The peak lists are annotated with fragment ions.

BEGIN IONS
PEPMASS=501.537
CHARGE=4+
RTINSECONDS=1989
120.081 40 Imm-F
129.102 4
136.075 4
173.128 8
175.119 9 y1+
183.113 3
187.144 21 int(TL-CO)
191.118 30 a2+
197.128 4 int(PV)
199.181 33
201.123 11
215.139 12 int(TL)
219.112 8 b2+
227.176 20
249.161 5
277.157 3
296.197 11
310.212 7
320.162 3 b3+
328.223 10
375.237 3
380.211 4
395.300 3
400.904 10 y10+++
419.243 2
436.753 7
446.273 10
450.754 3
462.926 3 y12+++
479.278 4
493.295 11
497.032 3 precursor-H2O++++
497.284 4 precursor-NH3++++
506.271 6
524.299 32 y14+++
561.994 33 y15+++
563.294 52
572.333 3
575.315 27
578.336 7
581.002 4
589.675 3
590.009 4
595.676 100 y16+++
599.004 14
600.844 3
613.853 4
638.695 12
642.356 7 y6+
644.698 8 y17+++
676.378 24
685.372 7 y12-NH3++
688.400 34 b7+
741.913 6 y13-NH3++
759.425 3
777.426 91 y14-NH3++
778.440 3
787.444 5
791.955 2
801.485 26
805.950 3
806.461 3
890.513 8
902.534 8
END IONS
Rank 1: AFTLALADRVFRPSSPVR - 0.99
Molecular formula: C91H147N27O24 | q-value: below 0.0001 | Source protein: L-glutamate gamma-semialdehyde dehydrogenase (Amuc_2066, B2UPA5) | Residues: 64-81 | Measured neutral mass: 2002.119 Da | Order taken from the database: A5-L6, R9-R12, P13-V17
Likely interfering peptide: LLTLGSFPR (2+), giving b2+ = 227.176 | b3+ = 328.223 | y3+ = 419.243 | y4+ = 506.271 | y5+ = 563.294 | y6+ = 676.378 | y8+ = 890.513

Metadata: The specimen is from Akkermansia muciniphila ATCC BAA-835. Experimental condition: strain: MucT (ATCC BAA-835); material: cells; medium: basal medium; treatment: vehicle control; time: 21 h. Digested with trypsin. Setup: Orbitrap Exploris 480, HCD.